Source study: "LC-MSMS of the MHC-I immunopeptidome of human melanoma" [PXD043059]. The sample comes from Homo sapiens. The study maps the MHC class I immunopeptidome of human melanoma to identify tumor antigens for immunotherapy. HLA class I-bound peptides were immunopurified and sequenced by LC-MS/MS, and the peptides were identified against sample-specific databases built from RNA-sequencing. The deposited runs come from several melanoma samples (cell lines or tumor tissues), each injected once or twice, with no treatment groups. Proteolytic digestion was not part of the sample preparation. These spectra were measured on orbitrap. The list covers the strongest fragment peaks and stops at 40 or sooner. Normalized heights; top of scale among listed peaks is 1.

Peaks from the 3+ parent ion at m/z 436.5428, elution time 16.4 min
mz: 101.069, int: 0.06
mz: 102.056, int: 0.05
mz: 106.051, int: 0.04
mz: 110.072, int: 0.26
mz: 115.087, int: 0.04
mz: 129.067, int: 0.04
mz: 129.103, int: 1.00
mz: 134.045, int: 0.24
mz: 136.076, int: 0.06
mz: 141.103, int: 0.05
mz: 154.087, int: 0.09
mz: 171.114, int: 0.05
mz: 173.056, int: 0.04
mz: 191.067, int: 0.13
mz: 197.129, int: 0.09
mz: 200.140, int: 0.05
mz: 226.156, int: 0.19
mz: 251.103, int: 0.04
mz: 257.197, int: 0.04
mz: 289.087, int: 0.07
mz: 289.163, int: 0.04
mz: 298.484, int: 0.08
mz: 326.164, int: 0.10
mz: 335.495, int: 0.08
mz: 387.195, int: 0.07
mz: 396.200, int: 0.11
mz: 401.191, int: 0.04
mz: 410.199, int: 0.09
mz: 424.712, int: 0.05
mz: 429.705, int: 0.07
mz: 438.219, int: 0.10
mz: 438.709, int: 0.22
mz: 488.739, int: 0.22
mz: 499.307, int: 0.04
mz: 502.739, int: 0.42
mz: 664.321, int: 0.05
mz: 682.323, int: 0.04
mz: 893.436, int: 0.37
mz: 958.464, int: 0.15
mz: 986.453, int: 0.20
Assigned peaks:
134.045  y1 +D
191.067  y2 +G
410.199  b7^2+
438.709  b8^2+ +G
502.739  b9^2+ +Q
173.056  y2-18
664.321  b6-18
401.191  b7-18^2+
429.705  b8-18^2+
986.453  b9-18
102.056  a1
110.072  imm(H)
Match: ERHGTTHGQIGD
ID confidence: 0.99
Modifications: none | Calculated monoisotopic mass: 1306.6014 Da | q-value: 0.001 | Source protein: Filaggrin-2 (FLG2, Q5D862) | Location: 1615-1626 | Precursor neutral mass: 1306.607 Da